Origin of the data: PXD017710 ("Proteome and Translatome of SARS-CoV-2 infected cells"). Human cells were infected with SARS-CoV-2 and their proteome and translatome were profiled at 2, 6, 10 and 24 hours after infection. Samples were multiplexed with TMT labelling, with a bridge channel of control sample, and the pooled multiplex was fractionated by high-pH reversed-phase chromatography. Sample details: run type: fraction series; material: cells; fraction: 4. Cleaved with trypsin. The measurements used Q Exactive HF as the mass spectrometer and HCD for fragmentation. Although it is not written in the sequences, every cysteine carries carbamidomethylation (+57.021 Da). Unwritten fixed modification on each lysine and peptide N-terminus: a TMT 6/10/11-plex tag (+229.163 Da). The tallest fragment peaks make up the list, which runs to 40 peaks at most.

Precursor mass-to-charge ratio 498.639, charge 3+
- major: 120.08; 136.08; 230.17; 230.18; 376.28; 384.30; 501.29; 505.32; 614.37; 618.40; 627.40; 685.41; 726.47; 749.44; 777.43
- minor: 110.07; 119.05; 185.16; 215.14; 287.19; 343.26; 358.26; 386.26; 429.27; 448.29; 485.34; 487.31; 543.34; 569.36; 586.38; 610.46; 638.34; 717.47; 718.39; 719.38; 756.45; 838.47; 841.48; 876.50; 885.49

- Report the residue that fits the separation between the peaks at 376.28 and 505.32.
  Measured gap 129.04 versus residue mass 129.04: a match to glutamate (E).

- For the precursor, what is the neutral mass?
  1492.895 Da, the result of (m/z minus 1.00728) times 3.

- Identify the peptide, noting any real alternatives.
  1) GVDLYVLEK | almost certain, 99%

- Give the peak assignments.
  * 136.08 = immonium Y
* 230.17 = whole tag
* 287.19 = b1
* 358.26 = a2
* 376.28 = y1
* 386.26 = b2
* 487.31 = y2-18
* 501.29 = b3
* 505.32 = y2
* 586.38 = a4
* 614.37 = b4
* 618.40 = y3
* 717.47 = y4
* 749.44 = a5
* 777.43 = b5
* 876.50 = b6

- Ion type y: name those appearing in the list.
  y1, y2, y3 and y4.

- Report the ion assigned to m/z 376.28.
  The peak at m/z 376.28 is the ion y1, which here means the last residue (K), charge 1+.

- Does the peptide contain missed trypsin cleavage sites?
  No, none.